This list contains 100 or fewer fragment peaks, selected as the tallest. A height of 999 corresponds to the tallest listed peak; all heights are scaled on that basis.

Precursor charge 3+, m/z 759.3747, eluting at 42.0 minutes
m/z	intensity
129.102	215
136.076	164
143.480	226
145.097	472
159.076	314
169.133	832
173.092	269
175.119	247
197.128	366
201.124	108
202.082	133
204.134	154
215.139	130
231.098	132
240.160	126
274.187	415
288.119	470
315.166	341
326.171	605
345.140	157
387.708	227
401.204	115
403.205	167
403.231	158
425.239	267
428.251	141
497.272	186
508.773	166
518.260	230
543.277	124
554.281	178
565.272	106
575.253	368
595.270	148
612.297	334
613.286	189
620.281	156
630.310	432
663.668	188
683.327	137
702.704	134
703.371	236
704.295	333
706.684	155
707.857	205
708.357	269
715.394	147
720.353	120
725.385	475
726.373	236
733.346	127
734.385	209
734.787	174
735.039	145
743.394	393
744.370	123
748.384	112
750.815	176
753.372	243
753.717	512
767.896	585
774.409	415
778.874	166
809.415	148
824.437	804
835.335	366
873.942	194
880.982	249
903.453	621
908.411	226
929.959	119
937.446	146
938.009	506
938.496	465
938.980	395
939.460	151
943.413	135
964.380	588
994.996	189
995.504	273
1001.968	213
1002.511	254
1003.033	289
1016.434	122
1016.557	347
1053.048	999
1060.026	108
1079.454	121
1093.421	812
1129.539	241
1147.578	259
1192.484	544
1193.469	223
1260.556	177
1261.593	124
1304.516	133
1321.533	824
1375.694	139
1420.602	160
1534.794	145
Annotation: {"y1 +R": 175.119, "y2 +V": 274.187, "y3 +E": 403.231, "y4 +D": 518.260, "y5 +K[Carbamidomethyl]": 703.371, "y6 +A": 774.409, "y6 2+": 387.708, "y7 +E": 903.453, "y8 2+ +L": 508.773, "y9 +M": 1147.578, "y11 +DI": 1375.694, "y13 2+ +NK": 809.415, "y14 2+ +E": 873.942, "y16 2+ +LE": 994.996, "y16 3+": 663.668, "y17 3+ +E": 706.684, "b2 +TG": 159.076, "b3 +E": 288.119, "b4 +L": 401.204, "b10": 1129.539, "b10 2+": 565.272, "b16 2+": 937.446, "b17 2+ +E": 1001.968, "y12-H2O 2+": 743.394, "y15-NH3 2+": 929.959, "precursor-H2O 3+": 753.372, "y16 2+ M+1": 995.504}
Peptide candidates:
- TGELEENKDIMLEAK[Carbamidomethyl]DEVR (85%)
Modified residues: carbamidomethylation on K15
Elemental formula: C94H158N26O37S
Calculated mass: 2275.1002 Da
Mass error: +0.9 ppm
Share of listed intensity explained: 24%
Cleavages seen: 15 of 18
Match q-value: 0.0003
From protein: Chromosome condensation protein dpy-27 (dpy-27, P48996)
Residues: 354-372
Precursor neutral mass: 2275.102 Da

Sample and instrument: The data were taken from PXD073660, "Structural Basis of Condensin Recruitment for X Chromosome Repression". Source organism: Caenorhabditis elegans. Experimental condition: treatment: BS3 cross-linking; dose: 0.5 mM BS3; extract: in-gel trypsin digest of cross-linked bands. Proteolysis was carried out with trypsin. These spectra were measured on Orbitrap Ascend.